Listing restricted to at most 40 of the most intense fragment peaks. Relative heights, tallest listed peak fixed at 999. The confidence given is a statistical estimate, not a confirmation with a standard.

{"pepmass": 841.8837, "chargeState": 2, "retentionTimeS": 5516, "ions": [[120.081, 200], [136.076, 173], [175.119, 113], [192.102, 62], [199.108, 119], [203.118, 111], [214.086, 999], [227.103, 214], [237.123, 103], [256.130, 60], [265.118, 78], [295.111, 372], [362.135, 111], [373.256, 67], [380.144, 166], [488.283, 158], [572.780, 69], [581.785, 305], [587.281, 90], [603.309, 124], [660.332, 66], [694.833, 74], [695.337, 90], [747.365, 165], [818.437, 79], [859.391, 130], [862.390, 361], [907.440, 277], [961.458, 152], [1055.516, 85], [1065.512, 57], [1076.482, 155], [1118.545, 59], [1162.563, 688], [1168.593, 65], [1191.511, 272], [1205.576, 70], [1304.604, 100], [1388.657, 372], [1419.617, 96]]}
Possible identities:
1. FM[Oxidation]PEPGTPEYEELK - high
Chemical formula: C76H111N15O26S
Theoretical neutral mass: 1681.7545 Da
Mass error: -1.0 ppm
Backbone bonds with an ion: 4 of 13
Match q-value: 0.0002
Order not fixed by the main ion series: F1-M2, P3-E4, G6-T7, P8-K14
Matched peaks: 120.081 = Imm-F, 136.076 = Imm-Y, 256.130 = internal PGT, 295.111 = b2, 572.780 = y10-H2O²⁺, 581.785 = y10²⁺, 694.833 = y12²⁺, 695.337 = y12²⁺ isotope, 907.440 = y7, 1065.512 = y9, 1162.563 = y10, 1388.657 = y12

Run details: Label-free metaproteomics of stool microbes from healthy volunteers and ulcerative colitis patients, run in parallel with 16S rRNA sequencing, to find proteins differing between the groups. A subset of samples was also enriched with a biotinylated fluorophosphonate probe to profile active serine hydrolases. Sample conditions: organism: human gut microbiota; material: fecal microbes (stool). Digestion was done with trypsin. How were the spectra acquired? On Orbitrap Fusion, using HCD.